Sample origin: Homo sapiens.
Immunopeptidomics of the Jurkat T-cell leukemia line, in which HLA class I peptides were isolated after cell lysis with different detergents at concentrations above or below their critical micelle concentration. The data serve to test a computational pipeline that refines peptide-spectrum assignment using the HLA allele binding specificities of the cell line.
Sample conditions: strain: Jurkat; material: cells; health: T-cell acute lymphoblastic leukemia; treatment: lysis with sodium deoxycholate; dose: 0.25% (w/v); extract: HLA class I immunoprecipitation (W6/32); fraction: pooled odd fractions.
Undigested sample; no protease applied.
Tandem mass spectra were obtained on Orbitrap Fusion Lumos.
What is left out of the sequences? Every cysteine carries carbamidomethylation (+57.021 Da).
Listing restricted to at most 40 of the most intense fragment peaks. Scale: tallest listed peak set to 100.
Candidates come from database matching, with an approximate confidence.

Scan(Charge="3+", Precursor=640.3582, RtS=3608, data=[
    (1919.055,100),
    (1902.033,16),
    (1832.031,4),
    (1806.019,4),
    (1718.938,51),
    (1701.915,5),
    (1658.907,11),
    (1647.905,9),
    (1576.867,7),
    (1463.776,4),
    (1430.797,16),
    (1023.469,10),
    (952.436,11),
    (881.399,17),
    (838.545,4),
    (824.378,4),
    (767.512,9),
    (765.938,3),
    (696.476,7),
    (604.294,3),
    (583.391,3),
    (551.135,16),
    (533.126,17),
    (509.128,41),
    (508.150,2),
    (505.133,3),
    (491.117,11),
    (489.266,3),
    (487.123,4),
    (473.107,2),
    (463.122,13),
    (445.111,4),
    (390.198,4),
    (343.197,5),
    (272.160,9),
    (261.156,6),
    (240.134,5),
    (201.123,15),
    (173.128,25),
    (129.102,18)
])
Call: SLAALKKALAAGGYDVEKN, 99%
Modifications: none; Bond coverage: 13 of 18; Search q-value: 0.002; Species: Homo sapiens
Annotation:
1919.06	prec
1718.94	y17
173.13	a2
881.40	y8
1430.80	b15
201.12	b2
1658.91	b17
952.44	y9
1023.47	y10
272.16	b3
1647.91	y16
1576.87	y15
261.16	y2
1701.92	y17-NH3
343.20	b4
824.38	y7
1832.03	y18
1463.78	y14
390.20	y3
604.29	y5
489.27	y4